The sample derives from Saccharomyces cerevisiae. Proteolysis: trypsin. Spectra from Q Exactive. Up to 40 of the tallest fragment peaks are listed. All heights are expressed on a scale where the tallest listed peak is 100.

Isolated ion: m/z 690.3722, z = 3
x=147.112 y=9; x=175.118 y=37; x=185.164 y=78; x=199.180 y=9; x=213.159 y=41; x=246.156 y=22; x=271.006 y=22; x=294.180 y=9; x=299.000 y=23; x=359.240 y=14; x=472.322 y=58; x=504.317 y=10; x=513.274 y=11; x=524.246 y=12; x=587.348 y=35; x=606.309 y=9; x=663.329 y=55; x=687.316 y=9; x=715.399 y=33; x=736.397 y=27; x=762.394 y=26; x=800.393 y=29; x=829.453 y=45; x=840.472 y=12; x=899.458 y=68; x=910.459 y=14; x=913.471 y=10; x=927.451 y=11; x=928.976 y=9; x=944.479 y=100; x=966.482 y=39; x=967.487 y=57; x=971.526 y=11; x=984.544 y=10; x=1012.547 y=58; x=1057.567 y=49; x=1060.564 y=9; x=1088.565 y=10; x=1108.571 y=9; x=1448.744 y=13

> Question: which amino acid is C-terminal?
That is arginine (R).

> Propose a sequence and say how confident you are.
1) VLASLHDYILN[Deamidated]NQDLIAR (0.98)

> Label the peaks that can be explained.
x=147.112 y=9 ?; x=175.118 y=37 y1; x=185.164 y=78 a2; x=199.180 y=9 ?; x=213.159 y=41 b2; x=246.156 y=22 y2; x=271.006 y=22 ?; x=294.180 y=9 y5++; x=299.000 y=23 ?; x=359.240 y=14 y3; x=472.322 y=58 y4; x=504.317 y=10 ?; x=513.274 y=11 ?; x=524.246 y=12 ?; x=587.348 y=35 y5; x=606.309 y=9 ?; x=663.329 y=55 ?; x=687.316 y=9 ?; x=715.399 y=33 y6; x=736.397 y=27 b7; x=762.394 y=26 ?; x=800.393 y=29 ?; x=829.453 y=45 y7; x=840.472 y=12 ?; x=899.458 y=68 b8; x=910.459 y=14 ?; x=913.471 y=10 ?; x=927.451 y=11 y8-NH3; x=928.976 y=9 y16++; x=944.479 y=100 y8; x=966.482 y=39 ?; x=967.487 y=57 ?; x=971.526 y=11 ?; x=984.544 y=10 a9; x=1012.547 y=58 b9; x=1057.567 y=49 y9; x=1060.564 y=9 ?; x=1088.565 y=10 ?; x=1108.571 y=9 ?; x=1448.744 y=13 y12

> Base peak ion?
Peak m/z 944.479 -> y8: the last 8 residues (NNQDLIAR), charge 1+.

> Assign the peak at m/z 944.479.
The ion y8 accounts for m/z 944.479: the last 8 residues (NNQDLIAR), charge 1+.